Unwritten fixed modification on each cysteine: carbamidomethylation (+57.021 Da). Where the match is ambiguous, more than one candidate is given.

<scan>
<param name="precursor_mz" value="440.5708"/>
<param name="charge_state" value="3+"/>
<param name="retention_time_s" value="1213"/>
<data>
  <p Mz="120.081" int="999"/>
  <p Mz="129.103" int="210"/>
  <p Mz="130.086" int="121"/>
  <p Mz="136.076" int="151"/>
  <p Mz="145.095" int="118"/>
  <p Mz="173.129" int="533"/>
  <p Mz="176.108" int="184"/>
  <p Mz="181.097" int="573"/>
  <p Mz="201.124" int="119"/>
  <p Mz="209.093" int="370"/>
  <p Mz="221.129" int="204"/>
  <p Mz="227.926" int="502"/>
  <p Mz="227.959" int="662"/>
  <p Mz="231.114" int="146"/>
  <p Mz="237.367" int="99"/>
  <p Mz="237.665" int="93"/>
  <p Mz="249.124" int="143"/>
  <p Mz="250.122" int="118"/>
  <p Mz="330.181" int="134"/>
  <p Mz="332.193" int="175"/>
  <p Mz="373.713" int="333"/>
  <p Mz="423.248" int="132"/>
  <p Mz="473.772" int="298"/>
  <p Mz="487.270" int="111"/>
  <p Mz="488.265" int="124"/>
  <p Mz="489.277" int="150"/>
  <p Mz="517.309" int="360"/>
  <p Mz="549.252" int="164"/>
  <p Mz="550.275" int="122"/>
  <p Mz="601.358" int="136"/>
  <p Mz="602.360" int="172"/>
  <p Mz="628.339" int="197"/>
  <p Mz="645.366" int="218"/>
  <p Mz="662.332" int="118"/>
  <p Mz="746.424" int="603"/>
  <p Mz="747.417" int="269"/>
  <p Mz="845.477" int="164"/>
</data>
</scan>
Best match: EPFTVTQGKGQK
Confidence: 99%
Elemental formula: C58H94N16O19 | Monoisotopic mass: 1318.6881 Da | Precursor error: +1.9 ppm | Intensity explained: 57% | Bond coverage: 6 of 11 | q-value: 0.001 | Source protein: Protein DEK (Dek, Q7TNV0) | Protein positions: 80-91 | Protein's organism: Mus musculus | Residues the ladder does not order: E1-F3, G8-K9, G10-K12
Ions assigned: y3 at 332.193 | y5 at 517.309 | y6 at 645.366 | y7 at 746.424 | y7²⁺ at 373.713 | y8 at 845.477 | y8²⁺ at 423.248 | y9²⁺ at 473.772 | y1-H2O at 129.103 | y1-NH3 at 130.086 | y6-NH3 at 628.339 | b2-H2O at 209.093 | internal TV-CO at 173.129 | internal TV at 201.124 | internal FT-CO at 221.129 | internal FT-H2O at 231.114 | internal FT at 249.124 | immonium F at 120.081

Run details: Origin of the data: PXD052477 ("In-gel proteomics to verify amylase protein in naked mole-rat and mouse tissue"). Species listed for the study: Mus musculus and Heterocephalus glaber. Sample details: extract: in-gel tryptic digest. Enzyme: trypsin. MS/MS on Orbitrap Exploris 480, fragmentation by HCD.